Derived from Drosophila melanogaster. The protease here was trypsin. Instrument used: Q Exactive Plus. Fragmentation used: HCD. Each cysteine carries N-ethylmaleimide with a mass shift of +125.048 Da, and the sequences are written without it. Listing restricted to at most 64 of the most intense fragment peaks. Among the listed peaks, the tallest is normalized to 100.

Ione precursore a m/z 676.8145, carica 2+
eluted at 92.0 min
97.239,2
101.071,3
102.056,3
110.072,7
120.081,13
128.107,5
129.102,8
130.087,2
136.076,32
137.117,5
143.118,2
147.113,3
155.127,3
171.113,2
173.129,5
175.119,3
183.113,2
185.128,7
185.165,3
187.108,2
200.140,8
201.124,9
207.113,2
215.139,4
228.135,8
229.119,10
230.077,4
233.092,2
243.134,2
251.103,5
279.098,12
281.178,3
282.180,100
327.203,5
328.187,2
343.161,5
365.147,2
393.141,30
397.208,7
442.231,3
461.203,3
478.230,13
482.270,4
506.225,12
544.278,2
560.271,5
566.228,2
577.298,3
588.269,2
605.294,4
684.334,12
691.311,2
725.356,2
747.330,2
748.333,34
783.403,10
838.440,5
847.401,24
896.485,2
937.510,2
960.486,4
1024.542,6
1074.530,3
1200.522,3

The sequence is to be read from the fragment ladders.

For precursor m/z 676.8145 and charge 2+: neutral mass 1351.614 Da.

y ladder, read from the C-terminal end, beginning with water plus a proton (19.018):
y1 185.128: +166.110 = R(+10.01)
y2 282.180: +97.052 = P
y3 397.208: +115.028 = D
y4 544.278: +147.070 = F
y5 691.311: +147.033 = M(+15.99)
y6 748.333: +57.022 = G
y7 847.401: +99.068 = V
y8 960.486: +113.085 = L/I
y9 1074.530: +114.044 = N
The last y ion falls 278.09 short of MH+, which corresponds to a gap consistent with D + Y, or F + M, or M + M(+15.99)

b ladder, starting at 1.007 for a proton, read from the N-terminus:
b2 279.098: +278.091 = a gap consistent with D + Y, or F + M, or M + M(+15.99)
b3 393.141: +114.043 = N
b4 506.225: +113.084 = L/I
b5 605.294: +99.069 = V

Putting the steps together: (278.091 Da)NLVGM[+15.9949]FDPR[+10.0083]. This is not a full sequence. I and L are not distinguished.

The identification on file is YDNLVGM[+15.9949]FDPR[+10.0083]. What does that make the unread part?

- YD: calculated 278.090, observed 278.091
Peptide mass: 1351.611 Da (calculated).

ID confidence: 99%
Fragment annotation: {"120.081": "imm. F", "136.076": "imm. Y", "185.128": "y1", "200.140": "int NL-CO", "228.135": "int NL", "230.077": "int DN", "251.103": "a2", "279.098": "b2", "282.180": "y2", "327.203": "int NLV", "343.161": "int DNL", "365.147": "a3", "393.141": "b3", "397.208": "y3", "442.231": "int DNLV", "478.230": "a4", "506.225": "b4", "544.278": "y4", "577.298": "a5", "588.269": "b5-NH3", "605.294": "b5", "684.334": "y6-CH4SO", "691.311": "y5", "748.333": "y6", "783.403": "y7-CH4SO", "847.401": "y7", "896.485": "y8-CH4SO", "960.486": "y8", "1074.530": "y9"}